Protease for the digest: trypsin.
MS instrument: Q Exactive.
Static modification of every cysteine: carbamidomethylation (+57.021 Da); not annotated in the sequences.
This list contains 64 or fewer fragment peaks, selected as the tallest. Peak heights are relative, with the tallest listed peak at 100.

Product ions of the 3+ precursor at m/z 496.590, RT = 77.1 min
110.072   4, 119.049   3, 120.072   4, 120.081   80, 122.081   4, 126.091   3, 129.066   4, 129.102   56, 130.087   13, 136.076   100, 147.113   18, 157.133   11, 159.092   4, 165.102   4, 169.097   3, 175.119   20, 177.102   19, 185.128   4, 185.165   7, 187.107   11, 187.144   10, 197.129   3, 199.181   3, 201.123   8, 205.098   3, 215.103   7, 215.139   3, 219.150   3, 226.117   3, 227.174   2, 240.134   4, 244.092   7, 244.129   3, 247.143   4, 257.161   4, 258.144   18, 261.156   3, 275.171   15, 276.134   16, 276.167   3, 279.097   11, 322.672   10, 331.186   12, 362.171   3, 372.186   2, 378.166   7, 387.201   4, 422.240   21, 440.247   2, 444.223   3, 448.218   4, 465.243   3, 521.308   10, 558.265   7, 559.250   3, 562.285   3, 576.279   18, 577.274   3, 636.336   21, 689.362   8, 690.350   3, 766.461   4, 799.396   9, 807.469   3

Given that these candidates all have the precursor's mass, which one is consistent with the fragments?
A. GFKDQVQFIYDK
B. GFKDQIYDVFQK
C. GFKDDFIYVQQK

Option: B; peptide: GFKDQIYDVFQK. Matching the b and y ions to the spectrum gives 4 for A, 11 for B and 4 for C.

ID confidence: very strong
Fragment assignments:
imm F	120.081
y1-H2O	129.102
y1-NH3	130.087
imm Y	136.076
y1	147.113
a2	177.102
int. DV-CO	187.107
b2	205.098
int. DV	215.103
int. VF-CO	219.150
int. DQ	244.092
int. KD	244.129
int. VF	247.143
y2-H2O	257.161
y2-NH3	258.144
y4^2+	261.156
y2	275.171
int. FQ	276.134
int. YD	279.097
int. DVF	362.171
int. KDQ	372.186
int. YDV	378.166
y3	422.240
b4	448.218
y4	521.308
b5-H2O	558.265
b5-NH3	559.250
b5	576.279
y5	636.336
b6	689.362
y6	799.396